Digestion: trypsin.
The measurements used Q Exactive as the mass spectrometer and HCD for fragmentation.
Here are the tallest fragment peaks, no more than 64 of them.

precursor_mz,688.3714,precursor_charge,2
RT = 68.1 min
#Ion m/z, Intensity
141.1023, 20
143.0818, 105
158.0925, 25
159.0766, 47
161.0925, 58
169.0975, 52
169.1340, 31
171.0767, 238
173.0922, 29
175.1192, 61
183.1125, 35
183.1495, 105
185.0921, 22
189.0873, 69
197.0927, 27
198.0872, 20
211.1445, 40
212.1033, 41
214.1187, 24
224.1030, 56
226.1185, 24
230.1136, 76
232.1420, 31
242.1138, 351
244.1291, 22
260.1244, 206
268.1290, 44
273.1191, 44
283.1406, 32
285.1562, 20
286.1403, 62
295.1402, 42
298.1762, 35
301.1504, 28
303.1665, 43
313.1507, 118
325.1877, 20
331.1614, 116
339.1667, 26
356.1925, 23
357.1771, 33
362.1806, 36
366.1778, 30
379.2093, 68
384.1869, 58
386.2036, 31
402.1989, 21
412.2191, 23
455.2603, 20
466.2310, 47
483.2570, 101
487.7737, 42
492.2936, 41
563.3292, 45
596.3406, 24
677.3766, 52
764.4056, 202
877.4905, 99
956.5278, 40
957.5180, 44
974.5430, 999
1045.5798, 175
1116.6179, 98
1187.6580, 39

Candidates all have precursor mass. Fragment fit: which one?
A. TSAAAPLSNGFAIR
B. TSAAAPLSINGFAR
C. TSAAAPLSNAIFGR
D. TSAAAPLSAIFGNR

Selected: C, TSAAAPLSNAIFGR. Matched b and y ions by option: 14 for A, 13 for B, 17 for C and 13 for D.

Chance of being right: 99%
Interpreted peaks:
141.1023,AP-CO internal
143.0818,AA internal
158.0925,y1-NH3
159.0766,SA internal
161.0925,a2
169.0975,AP internal
171.0767,b2-H2O
175.1192,y1
183.1495,PL-CO internal
189.0873,b2
211.1445,PL internal
212.1033,SAA-H2O internal
214.1187,AAA internal
230.1136,SAA internal
232.1420,y2
242.1138,b3-H2O
260.1244,b3
273.1191,SNA internal
298.1762,PLS internal
301.1504,SAAA internal
303.1665,a4
313.1507,b4-H2O
331.1614,b4
362.1806,y3-NH3
379.2093,y3
384.1869,b5-H2O
386.2036,LSNA internal
402.1989,b5
412.2191,PLSN internal
483.2570,PLSNA internal
487.7737,y9++
492.2936,y4
563.3292,y5
596.3406,PLSNAI internal
677.3766,y6
764.4056,y7
877.4905,y8
956.5278,y9-H2O
957.5180,y9-NH3
974.5430,y9
1045.5798,y10
1116.6179,y11
1187.6580,y12